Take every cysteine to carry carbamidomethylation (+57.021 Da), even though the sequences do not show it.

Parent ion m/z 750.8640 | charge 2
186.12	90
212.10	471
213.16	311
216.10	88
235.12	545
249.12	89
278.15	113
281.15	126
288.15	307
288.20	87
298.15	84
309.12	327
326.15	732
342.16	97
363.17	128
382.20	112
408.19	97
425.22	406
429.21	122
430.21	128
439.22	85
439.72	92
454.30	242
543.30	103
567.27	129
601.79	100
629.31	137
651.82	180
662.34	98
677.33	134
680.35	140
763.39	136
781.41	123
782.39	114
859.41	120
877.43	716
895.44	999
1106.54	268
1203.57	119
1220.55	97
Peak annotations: {"212.10": "internal NP", "216.10": "internal TN", "235.12": "b2", "281.15": "y2", "288.15": "b3-18", "326.15": "internal NPN", "382.20": "b7-18(2+)", "425.22": "internal PNNV", "430.21": "internal PAFN", "439.22": "b8-18(2+)", "439.72": "b8-18(2+) M+1", "543.30": "internal PAFNI", "567.27": "b5", "601.79": "b11-18(2+)", "651.82": "b12-17(2+)", "662.34": "b6-18", "680.35": "b6", "763.39": "b7-18", "781.41": "b7", "877.43": "b8-18", "895.44": "b8", "1106.54": "b10", "1203.57": "b11-17"}
Candidate: HPAFNITNPNNVY, 99%
Modifications: none; Intensity explained: 72%; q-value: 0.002; Measured neutral mass: 1499.713 Da; Residues the ladder does not order: H1-P2, A3-N5, P9-N10, V12-Y13

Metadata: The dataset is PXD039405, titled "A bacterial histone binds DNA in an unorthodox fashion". The sample: organism: Bdellovibrio bacteriovorus; material: cells; extract: whole cell extract; method: Q Exactive, HCD, 120 min gradient. Digested with trypsin. The fragments were produced by HCD.